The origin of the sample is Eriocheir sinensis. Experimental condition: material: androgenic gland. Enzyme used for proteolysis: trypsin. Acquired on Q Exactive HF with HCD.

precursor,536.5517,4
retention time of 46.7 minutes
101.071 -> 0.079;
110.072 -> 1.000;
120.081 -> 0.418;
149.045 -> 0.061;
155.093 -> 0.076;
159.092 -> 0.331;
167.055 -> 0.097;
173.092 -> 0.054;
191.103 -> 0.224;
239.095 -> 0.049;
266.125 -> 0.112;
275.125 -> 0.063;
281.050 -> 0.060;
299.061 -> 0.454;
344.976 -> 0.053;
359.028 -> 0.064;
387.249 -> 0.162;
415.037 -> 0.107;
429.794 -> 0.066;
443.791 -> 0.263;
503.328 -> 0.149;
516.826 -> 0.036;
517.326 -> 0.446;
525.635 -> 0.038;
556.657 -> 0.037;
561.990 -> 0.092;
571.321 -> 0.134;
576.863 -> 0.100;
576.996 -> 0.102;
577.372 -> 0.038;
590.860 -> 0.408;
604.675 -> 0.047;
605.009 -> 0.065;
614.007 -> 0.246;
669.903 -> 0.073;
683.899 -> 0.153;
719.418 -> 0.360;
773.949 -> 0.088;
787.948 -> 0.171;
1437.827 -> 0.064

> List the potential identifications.
(tmt)-K(tmt)GELFFWAHHQLTA (prob. 0.99)

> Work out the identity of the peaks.
101.071 is immonium Q, 110.072 is immonium H, 120.081 is immonium F, 159.092 is immonium W, 173.092 is y2-H2O, 191.103 is y2, 266.125 is HQ internal, 275.125 is HH internal, 387.249 is b3^2, 443.791 is b4^2, 517.326 is b5^2, 525.635 is b9^3, 571.321 is b10^3, 590.860 is b6^2, 614.007 is b11^3, 683.899 is b7^2, 719.418 is b8^2, 787.948 is b9^2, 1437.827 is b8

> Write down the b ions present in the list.
b3, b4, b5, b6, b7, b8, b9, b10 and b11.

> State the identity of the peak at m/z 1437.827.
The peak at m/z 1437.827 belongs to b8, i.e. the first 8 residues (KGELFFWA), charge 1+.